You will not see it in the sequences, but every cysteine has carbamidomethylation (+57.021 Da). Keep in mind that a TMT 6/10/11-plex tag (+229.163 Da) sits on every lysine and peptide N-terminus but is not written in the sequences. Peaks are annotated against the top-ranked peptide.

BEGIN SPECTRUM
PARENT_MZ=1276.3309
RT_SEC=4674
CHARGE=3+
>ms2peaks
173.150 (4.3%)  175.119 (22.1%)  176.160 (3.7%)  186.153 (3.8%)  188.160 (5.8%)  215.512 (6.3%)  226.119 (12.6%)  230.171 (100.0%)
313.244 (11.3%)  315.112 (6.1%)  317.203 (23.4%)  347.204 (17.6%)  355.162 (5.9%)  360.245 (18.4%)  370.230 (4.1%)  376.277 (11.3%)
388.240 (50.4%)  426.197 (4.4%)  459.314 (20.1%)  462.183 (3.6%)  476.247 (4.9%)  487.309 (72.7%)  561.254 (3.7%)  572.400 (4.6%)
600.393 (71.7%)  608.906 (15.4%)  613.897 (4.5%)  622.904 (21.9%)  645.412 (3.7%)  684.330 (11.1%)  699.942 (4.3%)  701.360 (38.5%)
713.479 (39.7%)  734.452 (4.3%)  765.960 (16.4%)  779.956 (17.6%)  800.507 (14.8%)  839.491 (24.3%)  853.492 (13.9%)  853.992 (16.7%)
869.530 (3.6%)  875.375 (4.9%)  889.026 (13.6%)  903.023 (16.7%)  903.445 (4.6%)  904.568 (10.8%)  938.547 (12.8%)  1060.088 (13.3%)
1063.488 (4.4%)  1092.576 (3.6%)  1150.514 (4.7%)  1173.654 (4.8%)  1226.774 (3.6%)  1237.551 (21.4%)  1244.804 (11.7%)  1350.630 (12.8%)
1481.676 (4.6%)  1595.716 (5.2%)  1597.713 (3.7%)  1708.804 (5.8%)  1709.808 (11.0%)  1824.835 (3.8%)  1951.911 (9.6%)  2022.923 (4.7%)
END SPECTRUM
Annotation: 230.171 [tag ion], 487.309 [b3], 600.393 [b4], 388.240 [b2], 713.479 [b5], 701.360 [y6], 317.203 [b1], 175.119 [y1], 622.904 [b8^2], 1237.551 [y11], 459.314 [a3], 360.245 [a2], 779.956 [b11^2], 347.204 [y3], 853.992 [b12^2 M+1], 903.023 [b13^2], 800.507 [b6], 853.492 [b12^2], 1060.088 [b17^2], 1350.630 [y12], 938.547 [b14^2], 226.119 [internal PQ], 1244.804 [b8], 684.330 [y6-NH3], 1709.808 [y15 M+1], 315.112 [internal PGC], 355.162 [internal PQE], 1708.804 [y15], 1595.716 [y14], 476.247 [y4], 1173.654 [b19^2], 2022.923 [y19], 1150.514 [y10], 572.400 [a4], 1481.676 [y13], 613.897 [b8-H2O^2], 1063.488 [y9], 426.197 [internal PQEA], 699.942 [b10^2], 370.230 [b2-H2O], 561.254 [internal PGCFV], 645.412 [internal ISSK], 462.183 [internal PGCF], 869.530 [b7-H2O]
Rank 1: SAVLISSKPGCFVAGADINMLSSCTTPQEATR, 0.99
Modifications: only the fixed ones
Elemental formula: C157[13C]8H274N42[15N]2O53S3
Matched intensity: 82%
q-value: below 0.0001
Source protein: Trifunctional enzyme subunit alpha, mitochondrial (Hadha, Q8BMS1)
Position in protein: 87-118
Observed mass: 3825.971 Da
Residues whose order the peaks leave open: S7-K8, P9-G10, G15-D17, C24-T26, P27-Q28, A30-T31

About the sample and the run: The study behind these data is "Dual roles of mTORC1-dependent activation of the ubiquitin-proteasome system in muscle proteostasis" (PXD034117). Organism of origin: Mus musculus. Conditions of this sample: material: skeletal muscle. The digest was prepared with trypsin. MS used: Q Exactive HF.